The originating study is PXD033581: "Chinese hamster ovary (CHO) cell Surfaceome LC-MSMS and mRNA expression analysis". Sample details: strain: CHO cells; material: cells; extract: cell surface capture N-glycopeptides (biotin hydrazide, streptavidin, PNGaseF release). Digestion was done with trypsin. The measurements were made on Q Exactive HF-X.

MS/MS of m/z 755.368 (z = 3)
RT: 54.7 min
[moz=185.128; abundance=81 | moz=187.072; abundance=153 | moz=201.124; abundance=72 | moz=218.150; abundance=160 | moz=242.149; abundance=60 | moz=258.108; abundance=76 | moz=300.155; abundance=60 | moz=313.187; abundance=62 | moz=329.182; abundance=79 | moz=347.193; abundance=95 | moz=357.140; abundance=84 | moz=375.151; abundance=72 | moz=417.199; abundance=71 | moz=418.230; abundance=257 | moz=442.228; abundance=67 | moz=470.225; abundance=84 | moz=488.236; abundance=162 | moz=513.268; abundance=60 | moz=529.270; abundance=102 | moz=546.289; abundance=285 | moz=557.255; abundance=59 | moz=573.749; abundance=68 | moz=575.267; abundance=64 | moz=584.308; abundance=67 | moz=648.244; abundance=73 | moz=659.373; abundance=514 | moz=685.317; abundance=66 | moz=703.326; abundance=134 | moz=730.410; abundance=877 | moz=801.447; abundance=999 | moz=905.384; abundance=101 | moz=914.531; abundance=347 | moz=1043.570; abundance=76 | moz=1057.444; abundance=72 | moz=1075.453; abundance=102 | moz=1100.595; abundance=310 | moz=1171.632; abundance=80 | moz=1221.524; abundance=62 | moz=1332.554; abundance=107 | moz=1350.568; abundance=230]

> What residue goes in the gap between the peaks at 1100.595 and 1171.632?
It works out to 71.037, which fits alanine (A) (residue mass 71.037).

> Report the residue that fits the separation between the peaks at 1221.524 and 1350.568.
Peak-to-peak difference 129.044; matches glutamate (E), residue mass 129.043.

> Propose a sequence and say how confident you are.
LSDTASQSN(+0.98)STAGELAALQAEAK - 95%

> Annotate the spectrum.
[(801.45, "y8+"), (730.41, "y7+"), (659.37, "y6+"), (914.53, "y9+"), (1100.60, "y11+"), (546.29, "y5+"), (418.23, "y4+"), (1350.57, "b14+"), (488.24, "b5+"), (218.15, "y2+"), (187.07, "int GE"), (703.33, "b7+"), (1332.55, "b14-H2O+"), (1075.45, "b11-H2O+"), (905.38, "b9+"), (347.19, "y3+"), (470.23, "b5-H2O+"), (185.13, "int LA"), (1171.63, "y12+"), (329.18, "y3-H2O+"), (258.11, "int AGE"), (1043.57, "y10+"), (201.12, "b2+"), (375.15, "int SDTA"), (417.20, "b4+"), (442.23, "int LQAE"), (685.32, "b7-H2O+"), (575.27, "b6+"), (313.19, "int ALQ"), (1221.52, "b13+"), (242.15, "int LQ"), (300.16, "int GEL"), (557.26, "b6-H2O+")]